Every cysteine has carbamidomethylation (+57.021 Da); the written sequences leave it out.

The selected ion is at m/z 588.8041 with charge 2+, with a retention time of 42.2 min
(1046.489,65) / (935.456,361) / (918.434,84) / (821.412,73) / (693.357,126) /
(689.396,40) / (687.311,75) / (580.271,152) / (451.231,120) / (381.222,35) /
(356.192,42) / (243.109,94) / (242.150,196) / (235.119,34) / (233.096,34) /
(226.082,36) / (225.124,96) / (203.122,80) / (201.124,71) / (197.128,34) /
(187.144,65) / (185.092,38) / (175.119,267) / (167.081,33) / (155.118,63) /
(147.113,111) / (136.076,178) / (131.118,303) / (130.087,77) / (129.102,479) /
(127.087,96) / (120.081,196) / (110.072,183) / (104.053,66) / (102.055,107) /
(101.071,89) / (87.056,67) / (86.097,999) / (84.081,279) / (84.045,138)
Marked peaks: 175.12: y1, 451.23: y3, 580.27: y4, 693.36: y5, 821.41: y6, 935.46: y7, 242.15: b2, 356.19: b3, 918.43: y7-NH3, 1046.49: y8-NH3, 225.12: b2-NH3, 243.11: int QN, 84.05: E-H2O immonium, 86.10: L/I immonium, 87.06: N immonium, 101.07: Q immonium, 102.06: E immonium, 120.08: F immonium
Putative peptide: LQNQIEFER
Match probability: 0.99
Elemental formula: C51H81N15O17; Calculated mass: 1175.5935 Da; Mass error: +0.1 ppm; Bond coverage: 6 of 8; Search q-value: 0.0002; Measured neutral mass: 1175.594 Da; Stretches of unproven order: L1-Q2, F7-E8

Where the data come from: Organism: Dreissena polymorpha. Cleaved with trypsin. Instrument used: Q Exactive HF.